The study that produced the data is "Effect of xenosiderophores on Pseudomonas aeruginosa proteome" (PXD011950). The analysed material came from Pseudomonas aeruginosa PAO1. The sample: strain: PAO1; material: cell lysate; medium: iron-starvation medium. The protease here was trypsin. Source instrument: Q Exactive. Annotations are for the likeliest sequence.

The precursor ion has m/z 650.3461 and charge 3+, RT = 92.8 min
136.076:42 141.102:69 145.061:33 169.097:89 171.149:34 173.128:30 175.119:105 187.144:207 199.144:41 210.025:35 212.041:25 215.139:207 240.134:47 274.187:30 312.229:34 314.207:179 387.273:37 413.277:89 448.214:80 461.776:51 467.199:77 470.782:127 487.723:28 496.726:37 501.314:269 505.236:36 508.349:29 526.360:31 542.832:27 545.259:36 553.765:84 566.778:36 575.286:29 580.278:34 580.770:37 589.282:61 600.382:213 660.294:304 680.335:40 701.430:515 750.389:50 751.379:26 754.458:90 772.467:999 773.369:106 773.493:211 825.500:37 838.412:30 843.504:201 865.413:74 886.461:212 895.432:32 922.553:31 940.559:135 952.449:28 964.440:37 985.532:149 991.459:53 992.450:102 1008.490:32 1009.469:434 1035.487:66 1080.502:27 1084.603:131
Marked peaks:
| m/z | ion |
|---|---|
| 175.12 | y1 +R |
| 274.19 | y2 +V |
| 387.27 | y3 +L |
| 501.31 | y4 +N |
| 600.38 | y5 +V |
| 701.43 | y6 +T |
| 772.47 | y7 +A |
| 843.50 | y8 +A |
| 940.56 | y9 +P |
| 470.78 | y9(2+) |
| 145.06 | b2 +GS |
| 680.34 | b7 |
| 838.41 | b9 +GT |
| 895.43 | b10 +G |
| 448.21 | b10(2+) |
| 1009.47 | b11 +N |
| 505.24 | b11(2+) |
| 553.77 | b12(2+) +P |
| 589.28 | b13(2+) +A |
| 754.46 | y7-H2O |
| 825.50 | y8-H2O |
| 922.55 | y9-H2O |
| 461.78 | y9-H2O(2+) |
| 991.46 | b11-H2O |
| 992.45 | b11-NH3 |
| 496.73 | b11-NH3(2+) |
| 580.28 | b13-H2O(2+) |
| 580.77 | b13-NH3(2+) |
| 773.37 | b17-NH3(2+) |
| 141.10 | PA-CO internal |
| 169.10 | PA internal |
| 240.13 | PAA internal |
Sequence: GSN[+0.9840]GLLHGTGNPAATVNLVR (95%)
Formula: C82H137N27O28 | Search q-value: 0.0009 | Organism: Pseudomonas aeruginosa | Neutral mass: 1948.016 Da